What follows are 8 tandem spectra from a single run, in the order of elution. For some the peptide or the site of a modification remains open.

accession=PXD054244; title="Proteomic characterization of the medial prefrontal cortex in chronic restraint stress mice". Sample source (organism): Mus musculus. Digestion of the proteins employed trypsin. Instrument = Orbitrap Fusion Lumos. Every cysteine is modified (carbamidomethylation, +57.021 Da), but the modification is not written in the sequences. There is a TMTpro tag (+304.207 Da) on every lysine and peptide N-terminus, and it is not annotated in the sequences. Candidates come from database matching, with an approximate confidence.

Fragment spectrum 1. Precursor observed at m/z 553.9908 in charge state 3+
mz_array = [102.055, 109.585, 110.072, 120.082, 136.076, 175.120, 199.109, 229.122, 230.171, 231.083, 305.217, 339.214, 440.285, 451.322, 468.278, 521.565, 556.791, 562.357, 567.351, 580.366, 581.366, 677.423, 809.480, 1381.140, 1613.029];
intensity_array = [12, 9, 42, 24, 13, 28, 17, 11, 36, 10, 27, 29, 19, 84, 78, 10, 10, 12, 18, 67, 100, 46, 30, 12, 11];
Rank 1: YILDSSPEK
Assignment confidence: secure, 99%
Explained intensity: 70%; Bond coverage: 6 of 8; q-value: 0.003
Peak labels:
* 581.366 = b2
* 451.322 = y1
* 468.278 = b1
* 580.366 = y2
* 677.423 = y3
* 809.480 = b4
* 339.214 = y3^2
* 305.217 = whole tag
* 440.285 = a1
* 136.076 = immonium Y
* 562.357 = y2-18
* 102.055 = immonium E
* 229.122 = internal LD

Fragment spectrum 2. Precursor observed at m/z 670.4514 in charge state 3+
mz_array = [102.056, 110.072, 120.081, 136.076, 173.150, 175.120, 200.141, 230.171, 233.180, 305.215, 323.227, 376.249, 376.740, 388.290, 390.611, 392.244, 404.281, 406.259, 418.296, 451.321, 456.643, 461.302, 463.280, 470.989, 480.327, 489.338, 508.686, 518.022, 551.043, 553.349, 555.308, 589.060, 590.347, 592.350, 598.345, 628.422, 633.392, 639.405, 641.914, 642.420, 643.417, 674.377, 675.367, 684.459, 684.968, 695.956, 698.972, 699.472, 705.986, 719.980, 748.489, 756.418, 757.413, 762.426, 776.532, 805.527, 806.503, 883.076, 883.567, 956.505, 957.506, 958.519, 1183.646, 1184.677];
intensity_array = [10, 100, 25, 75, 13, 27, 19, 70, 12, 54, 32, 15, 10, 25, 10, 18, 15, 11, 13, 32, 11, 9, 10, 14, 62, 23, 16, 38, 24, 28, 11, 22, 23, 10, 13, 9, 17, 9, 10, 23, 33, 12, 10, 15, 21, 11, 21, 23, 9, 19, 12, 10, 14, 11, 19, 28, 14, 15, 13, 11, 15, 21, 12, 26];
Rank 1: KKPTAIVNII
Assignment confidence: probable, 90%
Explained intensity: 11%; Bond coverage: 4 of 9; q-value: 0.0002
Peak labels:
* 305.215 = whole tag
* 642.420 = y6
* 719.980 = b5^2
* 776.532 = b6^2
* 684.459 = b4^2
* 883.076 = b8^2

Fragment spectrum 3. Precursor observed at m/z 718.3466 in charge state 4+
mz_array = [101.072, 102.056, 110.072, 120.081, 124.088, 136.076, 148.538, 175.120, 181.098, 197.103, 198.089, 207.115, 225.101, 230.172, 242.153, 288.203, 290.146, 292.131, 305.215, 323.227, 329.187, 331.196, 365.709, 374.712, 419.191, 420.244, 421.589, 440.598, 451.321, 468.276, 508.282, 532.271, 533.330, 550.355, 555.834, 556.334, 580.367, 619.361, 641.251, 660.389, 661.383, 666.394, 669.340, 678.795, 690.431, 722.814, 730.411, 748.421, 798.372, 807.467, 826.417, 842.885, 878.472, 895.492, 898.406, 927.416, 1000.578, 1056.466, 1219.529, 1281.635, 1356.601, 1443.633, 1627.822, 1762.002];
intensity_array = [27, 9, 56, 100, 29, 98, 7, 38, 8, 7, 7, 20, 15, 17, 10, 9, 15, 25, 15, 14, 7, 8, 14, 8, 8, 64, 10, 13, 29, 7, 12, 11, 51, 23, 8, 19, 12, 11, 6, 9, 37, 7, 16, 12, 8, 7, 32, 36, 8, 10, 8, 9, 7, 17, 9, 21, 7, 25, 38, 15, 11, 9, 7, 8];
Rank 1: DLQSFYQLQSHYEEEHLEDR
Assignment confidence: secure, 99%
Explained intensity: 69%; Bond coverage: 17 of 19; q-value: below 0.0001
Peak labels:
* 120.081 = immonium F
* 136.076 = immonium Y
* 420.244 = b1
* 110.072 = immonium H
* 533.330 = b2
* 175.120 = y1
* 1219.529 = y9
* 661.383 = b3
* 748.421 = b4
* 730.411 = b4-18
* 101.072 = immonium Q
* 292.131 = internal YQ
* 1056.466 = y8
* 927.416 = y7
* 895.492 = b5
* 669.340 = y5
* 225.101 = internal SH
* 290.146 = y2
* 305.215 = whole tag
* 678.795 = y10^2
* 532.271 = y4
* 1356.601 = y10
* 242.153 = internal LQ
* 1443.633 = y11
* 102.056 = immonium E
* 898.406 = y14-17^2
* 842.885 = y13^2
* 419.191 = y3
* 826.417 = b11^2
* 798.372 = y6
* 878.472 = b5-17
* 197.103 = internal SH-28

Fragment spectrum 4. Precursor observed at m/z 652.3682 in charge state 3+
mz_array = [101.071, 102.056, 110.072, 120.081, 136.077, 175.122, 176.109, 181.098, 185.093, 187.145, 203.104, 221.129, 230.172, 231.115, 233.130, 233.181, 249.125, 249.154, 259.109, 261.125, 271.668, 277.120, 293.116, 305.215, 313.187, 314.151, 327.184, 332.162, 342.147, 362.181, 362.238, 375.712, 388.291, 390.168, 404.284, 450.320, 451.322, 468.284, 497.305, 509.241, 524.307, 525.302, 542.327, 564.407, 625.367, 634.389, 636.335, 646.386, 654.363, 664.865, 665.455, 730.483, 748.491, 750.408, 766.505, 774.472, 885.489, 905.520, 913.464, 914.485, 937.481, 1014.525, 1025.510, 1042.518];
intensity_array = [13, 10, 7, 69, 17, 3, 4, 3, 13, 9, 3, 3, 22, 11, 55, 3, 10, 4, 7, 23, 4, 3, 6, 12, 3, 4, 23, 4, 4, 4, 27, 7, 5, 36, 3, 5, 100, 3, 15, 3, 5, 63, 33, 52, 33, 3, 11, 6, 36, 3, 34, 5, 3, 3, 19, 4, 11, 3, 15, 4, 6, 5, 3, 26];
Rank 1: GYQPYEFTTLK
Assignment confidence: secure, 99%
Explained intensity: 72%; Bond coverage: 8 of 10; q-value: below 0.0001
Peak labels:
* 451.322 = y1
* 120.081 = immonium F
* 525.302 = b2
* 233.130 = internal PY-28
* 564.407 = y2
* 390.168 = internal PYE
* 665.455 = y3
* 625.367 = a3
* 362.238 = b1
* 1042.518 = b6
* 261.125 = internal PY
* 766.505 = y4
* 136.077 = immonium Y
* 497.305 = a2
* 101.071 = immonium Q
* 185.093 = internal TT-18
* 305.215 = whole tag
* 636.335 = b3-17
* 231.115 = internal FT-18
* 102.056 = immonium E
* 249.125 = internal FT
* 259.109 = internal EF-18
* 293.116 = internal YE
* 1014.525 = a6
* 750.408 = b4
* 221.129 = internal FT-28
* 203.104 = internal TT
* 277.120 = internal EF
* 748.491 = y4-18

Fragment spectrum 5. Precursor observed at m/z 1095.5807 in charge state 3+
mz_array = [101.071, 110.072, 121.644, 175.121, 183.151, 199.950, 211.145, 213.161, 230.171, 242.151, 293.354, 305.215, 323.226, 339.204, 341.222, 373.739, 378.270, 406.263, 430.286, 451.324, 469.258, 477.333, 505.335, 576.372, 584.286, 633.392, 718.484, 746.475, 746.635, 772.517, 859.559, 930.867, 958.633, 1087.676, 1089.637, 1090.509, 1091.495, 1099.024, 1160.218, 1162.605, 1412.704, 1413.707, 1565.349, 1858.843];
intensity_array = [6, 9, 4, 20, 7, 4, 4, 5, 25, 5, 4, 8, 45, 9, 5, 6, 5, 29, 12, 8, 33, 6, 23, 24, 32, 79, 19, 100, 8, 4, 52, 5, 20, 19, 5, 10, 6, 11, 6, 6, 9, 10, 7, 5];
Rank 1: TVQIIAFFAHLACNEGNWGPHLVVMR
Assignment confidence: uncertain, 60%
Peak labels:
* 746.475 = b4
* 633.392 = b3
* 859.559 = b5
* 469.258 = internal FAHL
* 406.263 = b1
* 505.335 = b2
* 175.121 = y1
* 718.484 = a4
* 110.072 = immonium H
* 305.215 = whole tag
* 477.333 = a2
* 101.071 = immonium Q
* 242.151 = internal QI
* 213.161 = internal LV
* 341.222 = internal VQI
* 378.270 = a1

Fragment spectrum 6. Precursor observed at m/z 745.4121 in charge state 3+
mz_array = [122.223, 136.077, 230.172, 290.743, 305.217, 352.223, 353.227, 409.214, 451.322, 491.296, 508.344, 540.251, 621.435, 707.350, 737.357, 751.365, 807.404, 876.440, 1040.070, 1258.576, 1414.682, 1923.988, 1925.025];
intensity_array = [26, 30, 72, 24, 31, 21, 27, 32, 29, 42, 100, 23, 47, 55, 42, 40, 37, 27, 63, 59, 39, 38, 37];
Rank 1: WMDRYEIDSLIGK
Assignment confidence: secure, 99%
Explained intensity: 47%; Bond coverage: 6 of 12; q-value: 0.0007
Peak labels:
* 508.344 = y2
* 707.350 = b8^2
* 621.435 = y3
* 737.357 = b3
* 491.296 = b1
* 807.404 = b10^2
* 305.217 = whole tag
* 136.077 = immonium Y
* 451.322 = y1
* 876.440 = b4-17

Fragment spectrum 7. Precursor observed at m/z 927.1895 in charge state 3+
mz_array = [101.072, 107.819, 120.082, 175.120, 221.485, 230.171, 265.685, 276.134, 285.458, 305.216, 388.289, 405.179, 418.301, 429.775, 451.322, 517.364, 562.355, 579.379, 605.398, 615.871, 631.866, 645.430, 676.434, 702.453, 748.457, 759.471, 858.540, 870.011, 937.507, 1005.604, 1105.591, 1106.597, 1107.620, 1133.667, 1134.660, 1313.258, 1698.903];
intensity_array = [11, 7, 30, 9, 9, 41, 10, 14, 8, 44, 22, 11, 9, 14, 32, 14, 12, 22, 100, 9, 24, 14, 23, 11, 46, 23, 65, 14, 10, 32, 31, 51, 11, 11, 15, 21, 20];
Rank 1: LVQGGVFQEEAVTEALQAPGK
Assignment confidence: secure, 99%
Explained intensity: 52%; Bond coverage: 11 of 20; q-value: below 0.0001
Peak labels:
* 605.398 = y3
* 858.540 = b6
* 305.216 = whole tag
* 1005.604 = b7
* 451.322 = y1
* 120.082 = immonium F
* 676.434 = y4
* 759.471 = b5
* 645.430 = b3
* 276.134 = internal FQ
* 517.364 = b2
* 1133.667 = b8
* 702.453 = b4
* 101.072 = immonium Q
* 405.179 = internal FQE
* 418.301 = b1

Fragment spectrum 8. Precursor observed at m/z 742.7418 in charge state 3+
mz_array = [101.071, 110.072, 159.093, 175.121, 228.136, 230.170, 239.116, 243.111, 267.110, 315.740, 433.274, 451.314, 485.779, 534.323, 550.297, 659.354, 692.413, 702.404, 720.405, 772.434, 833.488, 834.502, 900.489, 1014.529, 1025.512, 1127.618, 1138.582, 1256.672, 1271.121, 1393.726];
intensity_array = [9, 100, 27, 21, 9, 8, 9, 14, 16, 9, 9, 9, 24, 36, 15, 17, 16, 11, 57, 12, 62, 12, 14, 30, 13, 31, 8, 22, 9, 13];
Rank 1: QTWIHEINQILENQR
Assignment confidence: secure, 99%
Explained intensity: 88%; Bond coverage: 11 of 14; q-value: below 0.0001
Peak labels:
* 110.072 = immonium H
* 833.488 = b4
* 720.405 = b3
* 534.323 = b2
* 1127.618 = y9
* 1014.529 = y8
* 159.093 = immonium W
* 485.779 = b5^2
* 1256.672 = y10
* 175.121 = y1
* 659.354 = y5
* 692.413 = a3
* 267.110 = internal HE
* 550.297 = b6^2
* 243.111 = internal NQ
* 900.489 = y7
* 1393.726 = y11
* 772.434 = y6
* 433.274 = b1
* 228.136 = internal IN
* 239.116 = internal HE-28
* 101.071 = immonium Q